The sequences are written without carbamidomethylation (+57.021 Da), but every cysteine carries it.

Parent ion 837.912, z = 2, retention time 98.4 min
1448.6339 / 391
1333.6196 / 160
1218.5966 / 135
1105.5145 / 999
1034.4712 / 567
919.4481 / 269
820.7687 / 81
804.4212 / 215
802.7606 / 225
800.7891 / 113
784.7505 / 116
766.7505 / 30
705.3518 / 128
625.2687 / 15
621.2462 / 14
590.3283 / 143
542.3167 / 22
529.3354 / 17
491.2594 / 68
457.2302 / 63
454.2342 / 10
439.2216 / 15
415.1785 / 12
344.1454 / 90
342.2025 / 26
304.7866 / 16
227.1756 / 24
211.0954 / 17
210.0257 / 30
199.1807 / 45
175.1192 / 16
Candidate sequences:
1) LLDDLADDVDVTQSR, probability 99%
Formula: C69H115N19O29; Cleavages seen: 11 of 14; Source protein: Uncharacterized protein (CHLRE_17g709350v5, A8IR64); Location: 184-198; Species: Chlamydomonas reinhardtii; Precursor neutral mass: 1673.809 Da; Order not shown by the fragments: T12-S14
Marked peaks: 1105.5145 -> y10 | 1034.4712 -> y9 | 919.4481 -> y8 | 804.4212 -> y7 | 1333.6196 -> y12 | 590.3283 -> y5 | 1218.5966 -> y11 | 705.3518 -> y6 | 344.1454 -> int. LDD | 491.2594 -> y4 | 457.2302 -> b4 | 199.1807 -> a2 | 342.2025 -> b3 | 227.1756 -> b2 | 175.1192 -> y1 | 439.2216 -> b4-H2O

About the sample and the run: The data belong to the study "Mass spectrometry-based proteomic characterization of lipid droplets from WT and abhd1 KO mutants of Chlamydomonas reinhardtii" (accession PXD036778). Species: Chlamydomonas reinhardtii. The sample: material: isolated lipid droplets; treatment: nitrogen starvation; genotype: abhd1-2 knockout. Cleaved with trypsin. Instrument for these spectra: Q Exactive HF.